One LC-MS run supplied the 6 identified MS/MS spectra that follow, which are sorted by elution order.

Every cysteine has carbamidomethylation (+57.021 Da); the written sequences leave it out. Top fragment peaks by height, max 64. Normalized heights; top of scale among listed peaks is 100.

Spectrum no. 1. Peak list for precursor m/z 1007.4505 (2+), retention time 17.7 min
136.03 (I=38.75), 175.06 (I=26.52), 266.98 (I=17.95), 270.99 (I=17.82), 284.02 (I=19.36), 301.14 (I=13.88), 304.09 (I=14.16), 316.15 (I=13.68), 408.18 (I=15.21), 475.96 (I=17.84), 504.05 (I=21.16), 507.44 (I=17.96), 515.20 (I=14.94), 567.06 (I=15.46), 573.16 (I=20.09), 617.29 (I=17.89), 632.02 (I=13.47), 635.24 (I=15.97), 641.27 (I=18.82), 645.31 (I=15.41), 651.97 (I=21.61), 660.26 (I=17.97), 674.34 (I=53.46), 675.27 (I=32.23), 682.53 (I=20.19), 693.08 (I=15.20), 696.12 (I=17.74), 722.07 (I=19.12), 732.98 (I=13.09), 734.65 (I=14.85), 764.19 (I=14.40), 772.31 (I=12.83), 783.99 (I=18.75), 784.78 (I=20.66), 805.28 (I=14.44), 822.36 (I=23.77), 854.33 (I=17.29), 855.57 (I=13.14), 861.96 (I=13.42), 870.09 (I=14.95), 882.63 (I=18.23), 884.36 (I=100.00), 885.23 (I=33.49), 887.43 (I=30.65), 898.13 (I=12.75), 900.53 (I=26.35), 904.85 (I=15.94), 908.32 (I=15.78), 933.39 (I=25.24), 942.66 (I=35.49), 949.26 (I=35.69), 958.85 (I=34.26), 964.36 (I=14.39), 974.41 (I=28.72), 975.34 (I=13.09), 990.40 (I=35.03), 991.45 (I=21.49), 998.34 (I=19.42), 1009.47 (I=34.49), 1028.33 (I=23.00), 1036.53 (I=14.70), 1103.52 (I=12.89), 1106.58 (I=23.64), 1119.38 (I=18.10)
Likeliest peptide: ADYTNSSSCGSPIGNTNIR (confidence 90%)
Modifications: only the fixed ones
Bond coverage: 6 of 18
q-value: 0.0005
Order not fixed by the main ion series: A1-S6, S7-C9, G10-S11, P12-I13, N15-I18
Ion assignments: 136.03 -> Imm-Y | 175.06 -> y1 | 270.99 -> y2-NH3 | 617.29 -> y5 | 635.24 -> b6-NH3 | 651.97 -> b6 | 674.34 -> y6 | 722.07 -> b7-NH3 | 884.36 -> y8 | 885.23 -> y8+i | 998.34 -> prec-H2O²⁺ | 1028.33 -> y10

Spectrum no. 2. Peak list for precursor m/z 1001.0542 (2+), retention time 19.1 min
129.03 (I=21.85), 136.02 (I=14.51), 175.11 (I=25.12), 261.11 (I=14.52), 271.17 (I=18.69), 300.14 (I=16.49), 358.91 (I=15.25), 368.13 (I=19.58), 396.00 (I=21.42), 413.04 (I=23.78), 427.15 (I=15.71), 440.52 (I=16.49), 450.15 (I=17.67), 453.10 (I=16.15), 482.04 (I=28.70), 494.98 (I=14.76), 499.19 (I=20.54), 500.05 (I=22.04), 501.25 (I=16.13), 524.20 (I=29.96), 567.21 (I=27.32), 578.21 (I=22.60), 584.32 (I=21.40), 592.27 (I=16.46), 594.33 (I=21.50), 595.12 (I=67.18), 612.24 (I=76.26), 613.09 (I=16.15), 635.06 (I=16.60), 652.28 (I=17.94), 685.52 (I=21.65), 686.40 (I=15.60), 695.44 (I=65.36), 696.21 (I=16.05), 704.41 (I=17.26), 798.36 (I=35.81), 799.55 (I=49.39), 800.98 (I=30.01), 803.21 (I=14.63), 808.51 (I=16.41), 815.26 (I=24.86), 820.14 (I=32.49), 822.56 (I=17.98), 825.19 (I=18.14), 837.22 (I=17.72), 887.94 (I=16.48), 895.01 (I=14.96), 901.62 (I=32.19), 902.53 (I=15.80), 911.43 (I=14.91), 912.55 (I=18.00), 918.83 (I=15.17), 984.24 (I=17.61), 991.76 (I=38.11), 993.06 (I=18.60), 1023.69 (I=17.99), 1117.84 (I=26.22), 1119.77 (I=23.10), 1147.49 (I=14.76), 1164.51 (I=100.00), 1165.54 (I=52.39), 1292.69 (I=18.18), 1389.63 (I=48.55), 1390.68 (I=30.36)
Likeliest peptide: AQANNLPGAPGVIAGAAAGRPK (confidence 90%)
Modifications: none
Bond coverage: 8 of 21
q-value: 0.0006
Order not fixed by the main ion series: A1-Q2, G8-A9, P10-V12, A14-K22
Ion assignments: 129.03 -> y1-H2O | 271.17 -> b3 | 368.13 -> b4-NH3 | 482.04 -> b5-NH3 | 499.19 -> b5 | 584.32 -> a6 | 594.33 -> b6-H2O | 595.12 -> b6-NH3 | 612.24 -> b6 | 613.09 -> b6+i | 652.28 -> y7-H2O | 695.44 -> y16²⁺ | 798.36 -> y9 | 837.22 -> b9 | 901.62 -> y20²⁺ | 911.43 -> y10 | 991.76 -> prec-H2O²⁺ | 1147.49 -> y13-NH3 | 1164.51 -> y13 | 1165.54 -> y13+i | 1292.69 -> y15 | 1389.63 -> y16 | 1390.68 -> y16+i

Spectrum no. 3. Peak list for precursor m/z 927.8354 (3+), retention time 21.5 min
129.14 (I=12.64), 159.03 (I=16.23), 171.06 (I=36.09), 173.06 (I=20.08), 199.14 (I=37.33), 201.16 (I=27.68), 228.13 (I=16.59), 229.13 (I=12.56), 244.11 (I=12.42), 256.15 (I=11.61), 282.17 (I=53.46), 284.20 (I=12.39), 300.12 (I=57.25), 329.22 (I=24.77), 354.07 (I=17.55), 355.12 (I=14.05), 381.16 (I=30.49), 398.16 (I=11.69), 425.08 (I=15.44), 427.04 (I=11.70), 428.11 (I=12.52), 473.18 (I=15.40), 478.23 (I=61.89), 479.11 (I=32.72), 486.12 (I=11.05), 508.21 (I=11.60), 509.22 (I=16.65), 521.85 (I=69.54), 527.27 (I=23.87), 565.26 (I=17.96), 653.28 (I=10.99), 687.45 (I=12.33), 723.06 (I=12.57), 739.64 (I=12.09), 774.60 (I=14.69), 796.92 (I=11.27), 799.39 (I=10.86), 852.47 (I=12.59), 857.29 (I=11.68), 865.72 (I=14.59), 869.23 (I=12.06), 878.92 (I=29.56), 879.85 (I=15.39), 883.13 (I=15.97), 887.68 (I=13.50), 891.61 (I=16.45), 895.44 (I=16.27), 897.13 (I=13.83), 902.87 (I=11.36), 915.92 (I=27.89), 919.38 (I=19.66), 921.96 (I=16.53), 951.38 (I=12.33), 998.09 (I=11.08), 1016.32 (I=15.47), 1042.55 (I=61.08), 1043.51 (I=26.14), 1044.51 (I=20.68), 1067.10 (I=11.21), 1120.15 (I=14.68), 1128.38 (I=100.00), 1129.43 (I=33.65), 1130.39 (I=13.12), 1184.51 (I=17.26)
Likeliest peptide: VVTVQPQQATQSQVASSPPLGSLPPHK (confidence 90%)
Modifications: none
Bond coverage: 11 of 26
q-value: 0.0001
Order not fixed by the main ion series: V4-Q5, P6-A9, Q11-S16, P19-L23, H26-K27
Ion assignments: 171.06 -> a2 | 199.14 -> b2 | 282.17 -> b3-H2O | 284.20 -> y2 | 300.12 -> b3 | 381.16 -> y3 | 473.18 -> y9²⁺ | 478.23 -> y4 | 509.22 -> b5-H2O | 521.85 -> y10²⁺ | 527.27 -> b5 | 565.26 -> y11²⁺ | 774.60 -> b15-H2O²⁺ | 852.47 -> a8 | 865.72 -> y17²⁺ | 915.92 -> y18²⁺ | 921.96 -> prec-H2O³⁺ | 951.38 -> b9 or y19²⁺ | 1042.55 -> y10 | 1043.51 -> y10+i | 1128.38 -> y22²⁺

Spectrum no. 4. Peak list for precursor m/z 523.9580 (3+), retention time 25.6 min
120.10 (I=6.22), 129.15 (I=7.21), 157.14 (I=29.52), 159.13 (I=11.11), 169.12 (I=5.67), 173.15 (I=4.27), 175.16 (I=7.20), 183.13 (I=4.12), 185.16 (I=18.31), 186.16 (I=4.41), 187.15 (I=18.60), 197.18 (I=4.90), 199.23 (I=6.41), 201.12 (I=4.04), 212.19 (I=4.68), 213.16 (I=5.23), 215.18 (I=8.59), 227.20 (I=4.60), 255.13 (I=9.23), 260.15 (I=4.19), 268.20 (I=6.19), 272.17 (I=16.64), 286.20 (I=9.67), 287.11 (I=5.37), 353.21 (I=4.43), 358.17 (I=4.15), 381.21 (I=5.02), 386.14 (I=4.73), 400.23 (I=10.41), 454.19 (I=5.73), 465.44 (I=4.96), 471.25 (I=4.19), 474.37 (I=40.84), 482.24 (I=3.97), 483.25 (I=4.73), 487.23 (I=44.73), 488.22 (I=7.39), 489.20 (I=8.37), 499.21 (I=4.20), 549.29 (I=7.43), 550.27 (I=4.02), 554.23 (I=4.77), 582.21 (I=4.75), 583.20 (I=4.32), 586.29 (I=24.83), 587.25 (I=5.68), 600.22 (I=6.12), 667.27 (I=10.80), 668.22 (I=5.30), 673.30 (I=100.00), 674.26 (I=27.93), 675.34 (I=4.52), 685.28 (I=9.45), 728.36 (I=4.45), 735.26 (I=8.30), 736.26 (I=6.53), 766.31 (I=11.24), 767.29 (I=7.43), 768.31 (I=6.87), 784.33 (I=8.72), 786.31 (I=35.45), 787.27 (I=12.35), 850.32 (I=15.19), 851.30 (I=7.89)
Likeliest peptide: ALTLGDNVLSVSQPR (confidence 99%)
Modifications: none
Bond coverage: 9 of 14
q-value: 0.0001
Order not fixed by the main ion series: A1-L2, L4-N7, S10-V11
Ion assignments: 157.14 -> a2 | 175.16 -> y1 | 185.16 -> b2 | 255.13 -> y2-NH3 | 268.20 -> b3-H2O | 272.17 -> y2 | 286.20 -> b3 | 381.21 -> b4-H2O | 400.23 -> y3 | 487.23 -> y4 | 488.22 -> y4+i | 667.27 -> b7-H2O | 668.22 -> b7-H2O+i | 673.30 -> y6 | 674.26 -> y6+i | 685.28 -> b7 | 784.33 -> b8 | 786.31 -> y7 | 787.27 -> y7+i

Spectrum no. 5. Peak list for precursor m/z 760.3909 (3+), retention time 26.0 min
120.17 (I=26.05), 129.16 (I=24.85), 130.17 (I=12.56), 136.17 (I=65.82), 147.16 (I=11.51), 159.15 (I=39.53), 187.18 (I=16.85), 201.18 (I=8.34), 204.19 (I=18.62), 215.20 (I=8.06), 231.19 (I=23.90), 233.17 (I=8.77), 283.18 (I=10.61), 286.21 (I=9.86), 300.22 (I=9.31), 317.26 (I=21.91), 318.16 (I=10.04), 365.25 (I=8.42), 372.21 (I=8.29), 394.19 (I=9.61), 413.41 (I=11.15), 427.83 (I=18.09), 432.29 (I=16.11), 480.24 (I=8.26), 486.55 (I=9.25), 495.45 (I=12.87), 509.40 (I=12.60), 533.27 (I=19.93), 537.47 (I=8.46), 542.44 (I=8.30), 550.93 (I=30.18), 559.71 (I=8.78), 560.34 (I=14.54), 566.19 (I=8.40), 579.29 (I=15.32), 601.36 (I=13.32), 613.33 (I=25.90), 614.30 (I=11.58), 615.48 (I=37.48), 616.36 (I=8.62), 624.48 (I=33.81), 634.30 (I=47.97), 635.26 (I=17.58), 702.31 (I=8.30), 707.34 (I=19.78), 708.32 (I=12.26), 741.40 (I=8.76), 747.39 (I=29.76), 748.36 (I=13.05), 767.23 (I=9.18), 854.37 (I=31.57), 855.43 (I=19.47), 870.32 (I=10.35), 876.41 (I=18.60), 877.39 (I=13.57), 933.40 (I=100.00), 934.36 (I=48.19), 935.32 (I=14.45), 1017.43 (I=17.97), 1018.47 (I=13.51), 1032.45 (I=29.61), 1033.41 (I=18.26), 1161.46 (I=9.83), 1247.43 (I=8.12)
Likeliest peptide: KHVDVQFYTEVGEITTDLGK (confidence 99%)
Modifications: none
Bond coverage: 17 of 19
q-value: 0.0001
Order not fixed by the main ion series: K1-V3
Ion assignments: 120.17 -> Imm-F | 136.17 -> Imm-Y | 147.16 -> y1 | 159.15 -> y3²⁺ | 204.19 -> y2 | 317.26 -> y3 | 365.25 -> b3 | 427.83 -> b7²⁺ | 432.29 -> y4 | 480.24 -> b4 | 509.40 -> b8²⁺ | 533.27 -> y5 | 559.71 -> b9²⁺ | 579.29 -> b5 | 615.48 -> b10-H2O²⁺ | 624.48 -> b10²⁺ | 634.30 -> y6 | 635.26 -> y6+i | 702.31 -> b12²⁺ | 707.34 -> b6 | 747.39 -> y7 | 748.36 -> y7+i | 854.37 -> b7 | 855.43 -> b7+i | 876.41 -> y8 | 933.40 -> y9 | 934.36 -> y9+i | 1017.43 -> b8 | 1018.47 -> b8+i | 1032.45 -> y10 | 1033.41 -> y10+i | 1161.46 -> y11 | 1247.43 -> b10

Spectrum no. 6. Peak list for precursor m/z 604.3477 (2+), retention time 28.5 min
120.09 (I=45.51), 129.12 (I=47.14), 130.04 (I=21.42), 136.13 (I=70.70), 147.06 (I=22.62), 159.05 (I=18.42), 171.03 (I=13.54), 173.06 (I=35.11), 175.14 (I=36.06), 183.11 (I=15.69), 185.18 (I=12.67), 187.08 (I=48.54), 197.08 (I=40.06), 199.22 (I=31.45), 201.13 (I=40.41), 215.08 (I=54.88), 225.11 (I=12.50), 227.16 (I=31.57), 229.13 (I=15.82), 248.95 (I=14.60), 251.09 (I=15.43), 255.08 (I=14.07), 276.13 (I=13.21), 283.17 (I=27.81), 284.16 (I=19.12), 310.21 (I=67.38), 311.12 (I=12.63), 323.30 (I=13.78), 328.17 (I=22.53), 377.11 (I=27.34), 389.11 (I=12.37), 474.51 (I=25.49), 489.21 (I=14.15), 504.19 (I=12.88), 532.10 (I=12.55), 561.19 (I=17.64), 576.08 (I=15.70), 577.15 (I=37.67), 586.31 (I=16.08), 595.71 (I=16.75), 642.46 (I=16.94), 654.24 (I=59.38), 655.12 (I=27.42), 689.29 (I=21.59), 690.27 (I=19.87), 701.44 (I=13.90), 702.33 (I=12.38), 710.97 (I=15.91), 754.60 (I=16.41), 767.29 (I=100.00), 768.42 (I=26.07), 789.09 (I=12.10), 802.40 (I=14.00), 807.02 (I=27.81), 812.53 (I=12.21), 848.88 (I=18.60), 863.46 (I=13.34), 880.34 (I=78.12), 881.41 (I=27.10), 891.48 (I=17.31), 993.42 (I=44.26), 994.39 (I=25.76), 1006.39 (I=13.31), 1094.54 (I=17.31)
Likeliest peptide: LTLLINYAMR (confidence 99%)
Modifications: none
Bond coverage: 7 of 9
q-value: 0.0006
Order not fixed by the main ion series: N6-Y7, A8-M9
Ion assignments: 136.13 -> Imm-Y | 175.14 -> y1 | 187.08 -> a2 | 197.08 -> b2-H2O | 215.08 -> b2 | 310.21 -> b3-H2O | 328.17 -> b3 | 377.11 -> y3 | 654.24 -> y5 | 655.12 -> y5+i | 767.29 -> y6 | 768.42 -> y6+i | 880.34 -> y7 | 881.41 -> y7+i | 993.42 -> y8 | 994.39 -> y8+i | 1094.54 -> y9

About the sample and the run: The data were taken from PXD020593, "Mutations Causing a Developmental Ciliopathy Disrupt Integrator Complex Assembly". Organisms in this study: Drosophila melanogaster and Homo sapiens. Digested with trypsin. Mass spectrometer: Orbitrap Fusion. Fragment masses are of low resolution, good to about 0.5 m/z.